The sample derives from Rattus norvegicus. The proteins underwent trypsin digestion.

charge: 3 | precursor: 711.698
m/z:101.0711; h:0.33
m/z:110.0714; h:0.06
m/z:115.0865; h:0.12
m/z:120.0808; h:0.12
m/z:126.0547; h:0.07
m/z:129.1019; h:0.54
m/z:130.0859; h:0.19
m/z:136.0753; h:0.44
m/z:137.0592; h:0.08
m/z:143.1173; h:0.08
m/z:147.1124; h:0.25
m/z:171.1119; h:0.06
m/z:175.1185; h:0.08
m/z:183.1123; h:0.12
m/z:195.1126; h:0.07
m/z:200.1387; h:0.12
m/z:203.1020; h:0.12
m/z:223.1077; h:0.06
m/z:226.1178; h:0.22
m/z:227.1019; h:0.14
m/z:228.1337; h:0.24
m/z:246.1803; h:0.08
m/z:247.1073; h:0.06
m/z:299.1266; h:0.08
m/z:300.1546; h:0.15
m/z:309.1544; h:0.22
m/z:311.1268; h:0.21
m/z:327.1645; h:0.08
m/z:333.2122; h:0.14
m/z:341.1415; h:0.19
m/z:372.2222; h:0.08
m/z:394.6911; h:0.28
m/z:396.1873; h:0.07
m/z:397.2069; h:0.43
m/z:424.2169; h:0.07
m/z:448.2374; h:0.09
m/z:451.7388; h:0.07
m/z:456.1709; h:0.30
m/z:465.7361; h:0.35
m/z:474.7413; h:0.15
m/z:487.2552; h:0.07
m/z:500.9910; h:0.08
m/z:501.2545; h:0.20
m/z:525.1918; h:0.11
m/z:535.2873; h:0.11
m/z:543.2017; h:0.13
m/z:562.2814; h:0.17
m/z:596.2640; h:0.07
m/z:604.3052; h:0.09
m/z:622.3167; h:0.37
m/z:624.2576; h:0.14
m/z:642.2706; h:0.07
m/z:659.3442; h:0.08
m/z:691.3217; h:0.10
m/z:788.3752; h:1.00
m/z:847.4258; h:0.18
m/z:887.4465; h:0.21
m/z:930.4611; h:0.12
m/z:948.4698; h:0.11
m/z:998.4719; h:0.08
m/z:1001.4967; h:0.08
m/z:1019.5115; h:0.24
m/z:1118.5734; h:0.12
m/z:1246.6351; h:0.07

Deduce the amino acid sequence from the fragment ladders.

The precursor's neutral mass is 2132.072 Da, given m/z 711.698 and charge 3+.

Starting from water plus a proton (19.018), the y series reads from the C-terminus:
y1 147.1124: +128.0946 = K
y2 246.1803: +99.0679 = V
y3 333.2122: +87.0319 = S
y4 448.2374: +115.0252 = D
y5 562.2814: +114.0440 = N
y6 691.3217: +129.0403 = E
y7 788.3752: +97.0535 = P
y8 887.4465: +99.0713 = V
MH+ - last y ion: 1245.63 = a gap of unknown composition

The b-ion series, read from the N-terminus, with a start of 1.007 (one proton):
b? 372.2222: +371.2149 = a gap of unknown composition
b? 535.2873: +163.0651 = Y
b? 622.3167: +87.0294 = S
b? 847.4258: +225.1091 = possibly P + Q
b? 948.4698: +101.0440 = T
b? 1019.5115: +71.0417 = A
b? 1118.5734: +99.0619 = V
b? 1246.6351: +128.0617 = Q

Combined: [371.2149]YS[225.1091]TAVQVPENDSVK. These steps give only the mass of each gap.

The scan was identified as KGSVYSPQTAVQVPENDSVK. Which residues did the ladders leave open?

KGSV weighs 371.217, for the gap of 371.2149.
PQ weighs 225.111, for the gap of 225.1091.
Calculated mass 2132.075 Da; observed 2132.072 Da.

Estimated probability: 0.99
Peak annotations: 788.3752 (y7), 129.1019 (y1-H2O), 136.0753 (immonium Y), 622.3167 (b6), 465.7361 (b9-H2O++), 101.0711 (immonium Q), 456.1709 (int. PEND), 394.6911 (y7++), 147.1124 (y1), 228.1337 (int. VQ), 1019.5115 (b10), 226.1178 (int. PQ), 309.1544 (int. PQT-H2O), 887.4465 (y8), 501.2545 (b10-H2O++), 341.1415 (int. PEN), 130.0859 (y1-NH3), 847.4258 (b8), 562.2814 (y5), 474.7413 (b9++), 333.2122 (y3), 227.1019 (int. PE), 543.2017 (int. PENDS), 1118.5734 (b11), 200.1387 (int. VQ-CO), 930.4611 (b9-H2O), 948.4698 (b9), 535.2873 (b5), 691.3217 (y6), 448.2374 (y4), 604.3052 (b6-H2O), 143.1173 (int. AV-CO), 998.4719 (y9-NH3), 327.1645 (int. PQT), 246.1803 (y2), 372.2222 (b4), 1001.4967 (b10-H2O), 642.2706 (int. PENDSV), 1246.6351 (b12), 424.2169 (b8++), 171.1119 (int. AV)